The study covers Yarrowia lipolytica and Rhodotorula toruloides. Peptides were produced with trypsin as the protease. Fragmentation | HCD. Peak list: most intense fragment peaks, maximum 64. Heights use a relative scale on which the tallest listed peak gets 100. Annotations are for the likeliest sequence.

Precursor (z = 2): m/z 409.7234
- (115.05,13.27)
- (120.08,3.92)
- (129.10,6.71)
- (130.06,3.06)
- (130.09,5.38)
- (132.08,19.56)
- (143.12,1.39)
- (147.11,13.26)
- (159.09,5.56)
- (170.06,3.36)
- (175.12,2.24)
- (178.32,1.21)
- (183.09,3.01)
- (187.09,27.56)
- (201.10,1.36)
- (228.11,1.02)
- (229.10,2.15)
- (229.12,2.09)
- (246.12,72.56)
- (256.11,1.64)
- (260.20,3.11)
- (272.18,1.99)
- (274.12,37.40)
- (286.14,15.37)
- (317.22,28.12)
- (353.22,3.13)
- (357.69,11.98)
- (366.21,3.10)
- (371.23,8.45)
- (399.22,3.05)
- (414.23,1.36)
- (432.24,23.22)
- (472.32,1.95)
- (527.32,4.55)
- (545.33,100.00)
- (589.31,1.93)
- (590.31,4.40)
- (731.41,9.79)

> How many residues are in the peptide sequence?
The peptide is 7 residues long.

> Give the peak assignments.
mz,ion
147.11,y1
260.20,y2
317.22,y3
432.24,y4
545.33,y5
731.41,y6
366.21,y6 2+
274.12,b2
129.10,y1-H2O
130.09,y1-NH3
414.23,y4-H2O
527.32,y5-H2O
357.69,y6-NH3 2+
256.11,b2-H2O
246.12,a2
229.12,internal-ID
286.14,internal-IDG
399.22,internal-IDGL
159.09,Imm-W

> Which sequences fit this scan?
1) SWIDGLK (99%)

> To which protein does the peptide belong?
asparagine synthase (glutamine-hydrolyzing) (B0I71DRAFT_135868, A0A1D8N4R1, Yarrowia lipolytica), residues 481 to 487 (shared; other genes: 4).

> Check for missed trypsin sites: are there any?
None.

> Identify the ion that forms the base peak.
m/z 545.33 is due to y5, that is, the last 5 residues (IDGLK), charge 1+.

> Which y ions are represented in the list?
y1, y2, y3, y4, y5 and y6.